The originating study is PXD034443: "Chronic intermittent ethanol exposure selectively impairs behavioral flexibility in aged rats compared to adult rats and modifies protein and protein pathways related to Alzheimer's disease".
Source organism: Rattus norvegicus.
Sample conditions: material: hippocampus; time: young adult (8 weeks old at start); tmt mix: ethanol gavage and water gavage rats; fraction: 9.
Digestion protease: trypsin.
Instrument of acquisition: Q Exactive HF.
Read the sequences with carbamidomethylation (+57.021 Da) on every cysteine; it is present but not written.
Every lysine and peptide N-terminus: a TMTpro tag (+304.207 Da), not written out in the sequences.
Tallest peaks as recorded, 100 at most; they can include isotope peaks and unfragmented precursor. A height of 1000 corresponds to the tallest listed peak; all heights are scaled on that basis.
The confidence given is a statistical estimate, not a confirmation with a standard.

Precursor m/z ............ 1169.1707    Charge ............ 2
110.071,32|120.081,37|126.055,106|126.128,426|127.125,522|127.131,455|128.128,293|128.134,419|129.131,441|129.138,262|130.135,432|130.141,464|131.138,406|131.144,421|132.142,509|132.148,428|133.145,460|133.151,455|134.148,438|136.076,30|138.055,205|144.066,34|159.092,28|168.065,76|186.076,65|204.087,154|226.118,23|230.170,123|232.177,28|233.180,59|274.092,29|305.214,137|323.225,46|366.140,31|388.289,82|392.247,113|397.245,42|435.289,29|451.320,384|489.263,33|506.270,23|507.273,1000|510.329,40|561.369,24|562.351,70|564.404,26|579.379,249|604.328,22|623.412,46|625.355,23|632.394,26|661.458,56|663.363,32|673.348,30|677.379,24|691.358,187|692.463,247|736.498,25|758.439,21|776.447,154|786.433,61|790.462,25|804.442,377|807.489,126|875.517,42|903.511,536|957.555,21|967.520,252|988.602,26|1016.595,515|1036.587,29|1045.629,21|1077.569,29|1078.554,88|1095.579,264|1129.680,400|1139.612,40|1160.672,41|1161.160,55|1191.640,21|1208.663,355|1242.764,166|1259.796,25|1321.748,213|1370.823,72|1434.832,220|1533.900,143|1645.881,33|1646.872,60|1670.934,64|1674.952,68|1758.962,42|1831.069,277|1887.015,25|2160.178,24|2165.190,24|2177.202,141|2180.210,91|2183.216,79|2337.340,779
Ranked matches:
* SDPSIVLLLQCDIQK (very high, 99%)
Modifications: only the fixed ones
Elemental formula: C91[13C]14H179N21[15N]4O31S
Share of listed intensity explained: 87%
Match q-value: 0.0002
Protein: Visinin-like protein 1 (Vsnl1, P62762)
Organism: Rattus norvegicus
Neutral mass: 2336.327 Da
Marked peaks:
  507.27 b(2)
  2337.34 p
  903.51 b(6)
  127.13 reporter ion
  1016.60 b(7)
  132.14 reporter ion
  130.14 reporter ion
  133.15 reporter ion
  127.13 reporter ion
  133.15 reporter ion
  129.13 reporter ion
  134.15 reporter ion
  130.14 reporter ion
  132.15 reporter ion
  126.13 reporter ion
  131.14 reporter ion
  128.13 reporter ion
  131.14 reporter ion
  1129.68 b(8)
  451.32 y(1)
  804.44 b(5)
  1208.66 y(7)
  128.13 reporter ion
  1831.07 y(13)
  1095.58 y(6)
  129.14 reporter ion
  967.52 y(5)
  579.38 y(2)
  692.46 y(3)
  1434.83 y(9)
  1321.75 y(8)
  691.36 b(4)
  1242.76 b(9)
  776.45 a(5)
  1533.90 y(10)
  305.21 tag ion
  807.49 y(4)
  392.25 b(1)
  1078.55 y(6)-17
  1370.82 b(10)
  562.35 y(2)-17
  786.43 b(5)-18
  1646.87 b(12) 13C
  623.41 int. PSIVLL
  875.52 a(6)
  397.25 int. PSIV
  1758.96 b(13)
  510.33 int. PSIVL
  1645.88 b(12)
  489.26 b(2)-18
  663.36 a(4)
  673.35 b(4)-18
  1077.57 y(6)-18
  988.60 a(7)
  1887.02 b(14)
  790.46 y(4)-17
  561.37 y(2)-18
  604.33 b(3)
  1191.64 y(7)-17